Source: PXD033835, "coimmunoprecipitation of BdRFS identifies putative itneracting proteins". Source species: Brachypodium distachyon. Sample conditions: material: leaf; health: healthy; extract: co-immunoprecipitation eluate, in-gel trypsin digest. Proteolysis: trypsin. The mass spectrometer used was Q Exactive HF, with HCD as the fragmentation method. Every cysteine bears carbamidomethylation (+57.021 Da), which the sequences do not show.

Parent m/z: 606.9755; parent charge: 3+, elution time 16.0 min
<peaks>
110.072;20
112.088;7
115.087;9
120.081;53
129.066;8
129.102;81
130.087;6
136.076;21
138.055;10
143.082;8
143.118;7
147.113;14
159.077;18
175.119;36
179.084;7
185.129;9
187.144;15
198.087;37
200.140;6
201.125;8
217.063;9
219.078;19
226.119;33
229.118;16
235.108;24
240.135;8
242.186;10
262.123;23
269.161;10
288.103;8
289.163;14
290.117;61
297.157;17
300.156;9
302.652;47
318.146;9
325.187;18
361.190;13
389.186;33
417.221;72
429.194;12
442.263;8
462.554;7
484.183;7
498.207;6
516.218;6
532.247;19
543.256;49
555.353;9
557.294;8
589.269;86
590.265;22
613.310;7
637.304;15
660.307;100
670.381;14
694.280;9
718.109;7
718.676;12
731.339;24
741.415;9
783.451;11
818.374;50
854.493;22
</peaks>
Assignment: LKEAIDLAM(ox)SAAGDGAGGR
ID confidence: near certain, 99%
Mods: oxidation on M9 | Elemental formula: C74H127N23O28S | Monoisotopic mass: 1817.8942 Da | Mass error: +5.8 ppm | Intensity explained: 36% | Backbone bonds with an ion: 14 of 18 | Protein: Sucrose-phosphate synthase (LOC100828234, I1IMD8) | Protein positions: 828-846 | Organism: Brachypodium distachyon | Order taken from the database: L1-K2, E3-A4, G15-A16
Fragment annotation: 175.119 is y1, 289.163 is y3, 417.221 is y5, 532.247 is y6, 589.269 is y7, 660.307 is y8, 731.339 is y9, 818.374 is y10, 242.186 is b2, 442.263 is b4, 555.353 is b5, 670.381 is b6, 783.451 is b7, 854.493 is b8, 300.156 is int AID, 112.088 is immonium R-NH3